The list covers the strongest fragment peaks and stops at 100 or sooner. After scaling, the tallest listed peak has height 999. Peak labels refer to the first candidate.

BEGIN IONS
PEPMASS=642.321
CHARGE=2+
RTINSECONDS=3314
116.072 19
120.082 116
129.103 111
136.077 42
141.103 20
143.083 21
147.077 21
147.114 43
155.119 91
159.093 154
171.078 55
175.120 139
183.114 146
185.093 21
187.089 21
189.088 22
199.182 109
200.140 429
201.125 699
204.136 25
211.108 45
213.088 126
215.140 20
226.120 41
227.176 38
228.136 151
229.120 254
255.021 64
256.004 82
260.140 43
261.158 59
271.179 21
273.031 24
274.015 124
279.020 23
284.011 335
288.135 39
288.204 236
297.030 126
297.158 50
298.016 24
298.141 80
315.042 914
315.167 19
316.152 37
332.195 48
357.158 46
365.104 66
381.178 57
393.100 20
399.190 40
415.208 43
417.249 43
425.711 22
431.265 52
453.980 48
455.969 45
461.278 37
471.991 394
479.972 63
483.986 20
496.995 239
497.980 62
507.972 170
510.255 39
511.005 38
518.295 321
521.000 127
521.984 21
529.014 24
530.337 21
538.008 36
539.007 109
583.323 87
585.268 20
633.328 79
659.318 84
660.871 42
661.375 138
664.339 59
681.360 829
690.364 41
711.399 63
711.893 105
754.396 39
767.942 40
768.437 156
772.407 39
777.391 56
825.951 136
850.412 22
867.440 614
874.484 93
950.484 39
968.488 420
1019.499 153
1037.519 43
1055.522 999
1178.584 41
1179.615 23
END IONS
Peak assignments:
136.077,imm. Y
159.093,imm. W
171.078,int ST-H2O
175.120,y1
189.088,int ST
201.125,a2
211.108,b2-H2O
229.120,b2
260.140,int TW-CO
271.179,y2-NH3
288.135,int TW
288.204,y2
298.141,b3-H2O
316.152,b3
399.190,b4-H2O
417.249,y3
425.711,y6-NH3++
518.295,y4
585.268,b5-H2O
664.339,y5-NH3
681.360,y5
850.412,y6-NH3
867.440,y6
950.484,y7-H2O
968.488,y7
1037.519,y8-H2O
1055.522,y8
Peptide: N[Deamidated]LSTWYTELR (confident, 99%)
Mods: deamidation on N1 | Calculated mass: 1282.6194 Da | Matched intensity: 45% | Backbone bonds with an ion: 8 of 9 | Order taken from the database: N1-L2

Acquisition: The sample is from Homo sapiens. Digestion of the proteins employed trypsin. Acquired with HCD fragmentation.